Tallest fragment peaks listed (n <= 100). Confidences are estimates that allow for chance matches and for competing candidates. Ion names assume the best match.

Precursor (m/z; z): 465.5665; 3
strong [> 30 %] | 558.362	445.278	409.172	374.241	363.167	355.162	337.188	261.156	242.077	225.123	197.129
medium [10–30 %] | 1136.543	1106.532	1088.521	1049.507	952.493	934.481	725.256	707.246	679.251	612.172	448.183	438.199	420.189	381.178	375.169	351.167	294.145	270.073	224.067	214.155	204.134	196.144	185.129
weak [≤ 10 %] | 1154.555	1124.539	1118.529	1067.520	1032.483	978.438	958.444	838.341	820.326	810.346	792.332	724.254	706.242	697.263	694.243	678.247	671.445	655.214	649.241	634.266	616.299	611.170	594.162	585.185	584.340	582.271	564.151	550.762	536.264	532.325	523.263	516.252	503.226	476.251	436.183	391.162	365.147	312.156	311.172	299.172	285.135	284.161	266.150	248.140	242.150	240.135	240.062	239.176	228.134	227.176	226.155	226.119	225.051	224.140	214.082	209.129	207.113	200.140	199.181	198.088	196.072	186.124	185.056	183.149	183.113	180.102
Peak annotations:
204.134 → y2 +GK
261.156 → y3 +G
374.241 → y4 +I
445.278 → y5 +A
558.362 → y6 +I
671.445 → y7 +L
242.150 → b2 +QL
611.170 → b6
724.254 → b7 +L
186.124 → y2-H2O
224.140 → b2-H2O
225.123 → b2-NH3
311.172 → b3-H2O
312.156 → b3-NH3
706.242 → b7-H2O
214.155 → a2
228.134 → internal-GGL
299.172 → internal-AIGG
Candidate sequences:
1) QLSDGGLLIAIGGK with an iron(III) ion in place of three protons (+52.911 Da) (unlocalised) | 90%
Source protein: Acetyl-CoA carboxylase (ACC1, Q00955); Measured neutral mass: 1393.678 Da

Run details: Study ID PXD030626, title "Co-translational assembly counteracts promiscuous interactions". The sample was sourced from Saccharomyces cerevisiae. Recorded for this sample: material: affinity pull-down eluate. Proteolytic enzyme: trypsin. Source instrument: Orbitrap Fusion Lumos. These are deconvoluted peaks, so an ion of higher charge, the precursor included, can appear at its 1+ m/z.